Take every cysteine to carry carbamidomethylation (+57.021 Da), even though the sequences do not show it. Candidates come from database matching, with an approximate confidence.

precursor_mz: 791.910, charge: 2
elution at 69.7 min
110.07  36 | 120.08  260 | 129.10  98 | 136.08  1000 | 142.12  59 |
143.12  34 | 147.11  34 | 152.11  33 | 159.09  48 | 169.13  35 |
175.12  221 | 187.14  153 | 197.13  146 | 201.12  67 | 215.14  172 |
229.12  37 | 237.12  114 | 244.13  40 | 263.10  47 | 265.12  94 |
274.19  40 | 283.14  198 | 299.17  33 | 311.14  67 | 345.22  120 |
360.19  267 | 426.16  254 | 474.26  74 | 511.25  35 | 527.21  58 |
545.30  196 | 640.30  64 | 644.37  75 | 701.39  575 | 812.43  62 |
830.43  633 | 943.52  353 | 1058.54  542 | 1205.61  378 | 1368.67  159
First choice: LTYFDIEGVAEAVR
Assignment confidence: near certain, 99%
Close rivals: none
PTMs: none | Molecular formula: C72H111N17O23 | Theoretical neutral mass: 1581.8039 Da | Bonds covered: 12 of 13 | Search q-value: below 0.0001 | Measured neutral mass: 1581.805 Da
Marked peaks:
120.08 → immonium F
136.08 → immonium Y
175.12 → y1
187.14 → a2
197.13 → b2-H2O
201.12 → DI-CO internal
215.14 → b2
229.12 → DI internal
237.12 → TY-CO internal
263.10 → FD internal
265.12 → TY internal
274.19 → y2
283.14 → YF-CO internal
311.14 → YF internal
345.22 → y3
360.19 → b3-H2O
426.16 → YFD internal
474.26 → y4
527.21 → TYFD internal
545.30 → y5
640.30 → b5
644.37 → y6
701.39 → y7
812.43 → y8-H2O
830.43 → y8
943.52 → y9
1058.54 → y10
1205.61 → y11
1368.67 → y12

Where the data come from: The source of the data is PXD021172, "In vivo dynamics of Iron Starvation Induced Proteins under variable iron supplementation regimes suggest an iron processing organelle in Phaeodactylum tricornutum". Sample origin: Phaeodactylum tricornutum. Sample details: material: cells. The enzyme used for digestion was trypsin. Data were collected on Q Exactive Plus.